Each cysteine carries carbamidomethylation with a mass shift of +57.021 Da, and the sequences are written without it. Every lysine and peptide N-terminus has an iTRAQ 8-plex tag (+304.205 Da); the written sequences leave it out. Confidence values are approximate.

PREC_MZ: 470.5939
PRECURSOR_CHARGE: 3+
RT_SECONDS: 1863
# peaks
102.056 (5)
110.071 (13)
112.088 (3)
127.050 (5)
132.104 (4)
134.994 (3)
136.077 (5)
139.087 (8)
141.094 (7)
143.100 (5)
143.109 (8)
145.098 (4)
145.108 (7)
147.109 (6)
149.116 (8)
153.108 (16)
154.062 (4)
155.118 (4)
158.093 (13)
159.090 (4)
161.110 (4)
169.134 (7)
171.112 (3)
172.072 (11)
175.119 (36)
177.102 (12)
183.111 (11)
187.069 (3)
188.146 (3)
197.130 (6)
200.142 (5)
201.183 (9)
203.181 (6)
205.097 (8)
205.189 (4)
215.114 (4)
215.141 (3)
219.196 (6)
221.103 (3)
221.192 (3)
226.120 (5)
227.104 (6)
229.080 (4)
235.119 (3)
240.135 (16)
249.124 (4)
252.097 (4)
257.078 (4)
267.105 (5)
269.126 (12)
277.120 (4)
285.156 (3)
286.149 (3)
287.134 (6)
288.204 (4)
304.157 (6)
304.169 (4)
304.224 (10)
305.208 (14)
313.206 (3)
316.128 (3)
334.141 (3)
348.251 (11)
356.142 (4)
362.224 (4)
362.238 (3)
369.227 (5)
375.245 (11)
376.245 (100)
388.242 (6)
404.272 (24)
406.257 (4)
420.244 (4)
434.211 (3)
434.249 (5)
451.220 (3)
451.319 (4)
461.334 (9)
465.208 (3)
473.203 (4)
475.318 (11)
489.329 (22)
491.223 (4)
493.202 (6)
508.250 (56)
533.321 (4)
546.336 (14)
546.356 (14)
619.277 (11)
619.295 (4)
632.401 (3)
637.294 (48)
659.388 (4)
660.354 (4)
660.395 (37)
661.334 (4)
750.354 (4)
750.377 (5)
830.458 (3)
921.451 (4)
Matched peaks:
* 175.119 = y1 +R
* 304.157 = y2 +E
* 226.120 = y3^2 +F
* 508.250 = y4 +G
* 637.294 = y5 +E
* 750.377 = y6 +I
* 921.451 = y8 +GN
* 376.245 = b1 +A
* 489.329 = b2 +I
* 546.356 = b3 +G
* 660.395 = b4 +N
* 158.093 = y1-17
* 286.149 = y2-18
* 287.134 = y2-17
* 434.211 = y3-17
* 491.223 = y4-17
* 619.277 = y5-18
* 348.251 = a1
* 461.334 = a2
* 632.401 = a4
* 171.112 = int. IG
* 172.072 = int. GN
* 177.102 = int. GF-28
* 187.069 = int. EG
* 205.097 = int. GF
* 249.124 = int. FE-28
* 277.120 = int. FE
* 285.156 = int. IGN
* 316.128 = int. EGF-18
* 334.141 = int. EGF
* 102.056 = Imm-E
* 112.088 = Imm-R-17
Putative peptide: AIGNIEGFER
Confidence: very high
Modifications: only the fixed ones | Molecular formula: C55[13C]7H100N17[15N]O19 | Calculated monoisotopic mass: 1408.7617 Da | Precursor error: -1.3 ppm | Intensity explained: 53% | Cleavages seen: 9 of 9 | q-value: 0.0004 | From protein: Integrin subunit alpha 2b (ITGA2B, A0ABI7ZM89) | Protein positions: 742-751 | Organism: Felis catus | Residues whose order the peaks leave open: none

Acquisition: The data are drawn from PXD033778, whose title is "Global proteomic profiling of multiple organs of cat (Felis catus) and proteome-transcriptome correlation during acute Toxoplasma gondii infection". Species: Felis catus. The peptides result from digestion with trypsin. MS instrument: TripleTOF 5600.